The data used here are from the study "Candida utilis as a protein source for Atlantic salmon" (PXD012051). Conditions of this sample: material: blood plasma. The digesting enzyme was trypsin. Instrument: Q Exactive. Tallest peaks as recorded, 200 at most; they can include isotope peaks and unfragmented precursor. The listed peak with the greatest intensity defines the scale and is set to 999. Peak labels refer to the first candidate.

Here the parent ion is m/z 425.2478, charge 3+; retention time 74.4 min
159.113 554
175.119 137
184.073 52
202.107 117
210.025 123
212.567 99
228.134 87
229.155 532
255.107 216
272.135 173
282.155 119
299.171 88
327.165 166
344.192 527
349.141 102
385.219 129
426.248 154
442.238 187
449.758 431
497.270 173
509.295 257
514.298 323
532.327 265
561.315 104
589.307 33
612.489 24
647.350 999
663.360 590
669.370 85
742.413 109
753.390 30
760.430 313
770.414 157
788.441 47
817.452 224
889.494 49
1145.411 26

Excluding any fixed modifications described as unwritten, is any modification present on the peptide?
The answer is no.

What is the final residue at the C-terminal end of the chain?
L/I, leucine or isoleucine.

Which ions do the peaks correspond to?
229.155 (y(2) +PI), 532.327 (y(4) +RF), 647.350 (y(5) +D), 760.430 (y(6) +L), 817.452 (y(7) +G), 344.192 (b(3) +KTN), 514.298 (b(5) +LG), 742.413 (b(7) +LD), 449.758 (b(8)²⁺ +R), 327.165 (b(3)-NH3), 497.270 (b(5)-NH3), 228.134 (int NL), 272.135 (int DR), 385.219 (int LDR), 442.238 (int GLDR)

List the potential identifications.
- KTNLGLDRFPI, probability 99%

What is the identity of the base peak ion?
m/z 647.350 is labelled y(5), which refers to the last 5 residues (DRFPI), charge 1+.

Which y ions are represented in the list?
y2, y4, y5, y6 and y7.

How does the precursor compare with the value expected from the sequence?
m/z calculated: 425.2470. Resulting error: +2.0 ppm.

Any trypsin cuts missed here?
Missed sites: 2, after K1 and R8.